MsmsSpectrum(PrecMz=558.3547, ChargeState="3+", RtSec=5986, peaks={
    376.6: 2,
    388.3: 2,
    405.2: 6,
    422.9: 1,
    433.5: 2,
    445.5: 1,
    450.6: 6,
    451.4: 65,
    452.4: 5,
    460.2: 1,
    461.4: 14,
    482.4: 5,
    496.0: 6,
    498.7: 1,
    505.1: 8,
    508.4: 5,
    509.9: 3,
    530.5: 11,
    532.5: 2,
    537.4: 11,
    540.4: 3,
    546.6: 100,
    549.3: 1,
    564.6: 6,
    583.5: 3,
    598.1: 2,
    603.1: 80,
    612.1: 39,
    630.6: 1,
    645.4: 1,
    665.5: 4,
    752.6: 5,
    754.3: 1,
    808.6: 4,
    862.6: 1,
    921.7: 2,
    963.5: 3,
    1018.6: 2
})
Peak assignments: b_8-H2O++ or y_2-H2O = 546.6 | b_9-H2O++ = 603.1 | y_1 = 451.4 | b_9++ = 612.1 | b_6++ = 461.4 | b_7++ = 505.1 | b_7-H2O++ = 496.0 | y_2 = 564.6 | y_4 = 752.6 | y_3 = 665.5 | b_5 = 808.6 | b_3 = 532.5 | b_6 = 921.7
Peptide candidates:
  (+304.21)-AVGIYISTLK(+304.21) (99%)
Theoretical neutral mass: 1672.0420 Da
Precursor error: +0.1 ppm
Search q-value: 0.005
Protein: Activator of 90 kDa heat shock protein ATPase homolog 1 (Ahsa1, Q8BK64)
Neutral mass: 1672.042 Da
Cleavage: one end was not made by the enzyme

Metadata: Sample source (organism): Mus musculus. Recorded for this sample: material: retina; mixed conditions: nine mouse strains at 4, 12 and 18 months, both sexes, plus pooled carrier channel. Peptides were generated by digestion with trypsin. Fragmentation by CID; spectra measured on Orbitrap Eclipse. Expect fragment mass errors of up to 0.5 m/z.